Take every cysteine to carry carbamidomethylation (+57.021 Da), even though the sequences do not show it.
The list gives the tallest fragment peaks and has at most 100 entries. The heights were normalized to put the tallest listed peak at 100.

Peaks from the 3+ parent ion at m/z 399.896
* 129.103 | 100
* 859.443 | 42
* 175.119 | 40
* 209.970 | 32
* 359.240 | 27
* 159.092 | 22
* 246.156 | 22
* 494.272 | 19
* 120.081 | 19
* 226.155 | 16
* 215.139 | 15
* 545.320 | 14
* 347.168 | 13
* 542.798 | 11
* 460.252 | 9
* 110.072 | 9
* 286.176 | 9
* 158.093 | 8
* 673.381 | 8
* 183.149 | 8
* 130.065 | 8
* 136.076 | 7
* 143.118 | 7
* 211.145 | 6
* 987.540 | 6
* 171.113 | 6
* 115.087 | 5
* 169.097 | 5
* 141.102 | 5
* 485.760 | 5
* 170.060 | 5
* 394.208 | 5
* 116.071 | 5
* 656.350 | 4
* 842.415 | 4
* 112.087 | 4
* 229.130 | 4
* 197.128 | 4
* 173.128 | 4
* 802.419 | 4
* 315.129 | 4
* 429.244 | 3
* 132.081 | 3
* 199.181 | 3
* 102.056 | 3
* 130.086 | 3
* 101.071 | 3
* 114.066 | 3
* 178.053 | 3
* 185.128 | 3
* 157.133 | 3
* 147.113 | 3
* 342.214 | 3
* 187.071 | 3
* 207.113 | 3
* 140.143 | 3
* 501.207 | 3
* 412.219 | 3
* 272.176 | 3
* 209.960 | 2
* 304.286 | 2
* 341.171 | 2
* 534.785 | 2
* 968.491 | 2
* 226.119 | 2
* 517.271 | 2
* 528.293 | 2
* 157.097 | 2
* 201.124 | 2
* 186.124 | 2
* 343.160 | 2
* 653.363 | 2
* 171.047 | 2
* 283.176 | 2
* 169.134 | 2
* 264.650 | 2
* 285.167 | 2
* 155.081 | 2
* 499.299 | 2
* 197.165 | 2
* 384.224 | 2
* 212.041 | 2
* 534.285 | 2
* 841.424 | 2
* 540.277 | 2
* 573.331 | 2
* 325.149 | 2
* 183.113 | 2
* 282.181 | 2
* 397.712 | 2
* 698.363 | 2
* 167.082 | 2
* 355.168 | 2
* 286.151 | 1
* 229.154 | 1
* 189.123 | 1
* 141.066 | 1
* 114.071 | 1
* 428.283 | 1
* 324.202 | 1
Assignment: IPKGEQWLAR
Certainty: 99%
Formula: C55H88N16O14 | Bonds covered: 9 of 9 | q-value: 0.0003 | Measured neutral mass: 1196.666 Da
Ion assignments:
Q immonium	101.071
E immonium	102.056
R-NH3 immonium	112.087
y1-NH3	158.093
W immonium	159.092
y1	175.119
a2	183.149
b2	211.145
y2-NH3	229.130
y2	246.156
y4-NH3(2+)	264.650
internal PKG	283.176
internal GEQ	315.129
y3-NH3	342.214
y3	359.240
internal PKGE	412.219
y8-NH3(2+)	485.760
y8(2+)	494.272
internal GEQW	501.207
y4-NH3	528.293
y9-NH3(2+)	534.285
internal PKGEQ	540.277
y9(2+)	542.798
y4	545.320
b6	653.363
y5-NH3	656.350
y5	673.381
y6	802.419
y7-NH3	842.415
y7	859.443
y8	987.540

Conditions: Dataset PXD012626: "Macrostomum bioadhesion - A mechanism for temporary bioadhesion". Sample: Macrostomum lignano. Experimental condition: strain: DV1. Enzyme used for proteolysis: trypsin. Acquisition: HCD on Q Exactive.